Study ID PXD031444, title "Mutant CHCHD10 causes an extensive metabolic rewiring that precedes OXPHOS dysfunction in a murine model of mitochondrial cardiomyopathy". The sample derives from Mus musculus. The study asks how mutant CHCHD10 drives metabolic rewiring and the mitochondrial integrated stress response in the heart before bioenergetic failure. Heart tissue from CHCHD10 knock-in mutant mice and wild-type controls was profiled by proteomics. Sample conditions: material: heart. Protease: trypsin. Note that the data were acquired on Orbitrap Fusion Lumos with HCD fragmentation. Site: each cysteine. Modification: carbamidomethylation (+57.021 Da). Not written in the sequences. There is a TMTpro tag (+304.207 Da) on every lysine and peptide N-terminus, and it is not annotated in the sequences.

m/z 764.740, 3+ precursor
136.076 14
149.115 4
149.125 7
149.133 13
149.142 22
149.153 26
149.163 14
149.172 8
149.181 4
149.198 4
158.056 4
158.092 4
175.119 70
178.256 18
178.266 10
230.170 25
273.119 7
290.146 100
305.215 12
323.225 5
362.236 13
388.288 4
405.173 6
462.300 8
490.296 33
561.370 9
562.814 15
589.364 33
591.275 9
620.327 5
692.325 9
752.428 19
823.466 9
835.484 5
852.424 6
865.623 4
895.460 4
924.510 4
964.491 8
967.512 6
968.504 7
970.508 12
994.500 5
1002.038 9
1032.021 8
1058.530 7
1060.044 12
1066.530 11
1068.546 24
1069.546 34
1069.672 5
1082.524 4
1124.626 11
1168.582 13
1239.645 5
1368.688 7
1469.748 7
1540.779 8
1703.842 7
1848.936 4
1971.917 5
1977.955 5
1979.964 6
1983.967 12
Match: GQVYATEDKTSVDDR, 99%
Formula: C85[13C]14H160N22[15N]4O35
Theoretical neutral mass: 2291.1890 Da
Bond coverage: 13 of 14
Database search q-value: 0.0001
Protein match: Popeye domain-containing protein 1 (Popdc1, Q9ES83)
Taxon: Mus musculus
Stretches of unproven order: S11-V12
Labelled peaks: 175.119: y1 +R, 290.146: y2 +D, 405.173: y3 +D, 591.275: y5 +SV, 692.325: y6 +T, 1124.626: y7 +K, 562.814: y7^2+, 1239.645: y8 +D, 620.327: y8^2+, 1368.688: y9 +E, 1469.748: y10 +T, 1540.779: y11 +A, 1703.842: y12 +Y, 852.424: y12^2+, 362.236: b1 +G, 490.296: b2 +Q, 589.364: b3 +V, 752.428: b4 +Y, 823.466: b5 +A, 924.510: b6 +T, 1168.582: b8 +ED, 1002.038: b13^2+, 158.092: y1-NH3, 273.119: y2-NH3, 462.300: a2, 561.370: a3, 136.076: immonium Y, 305.215: cleaved tag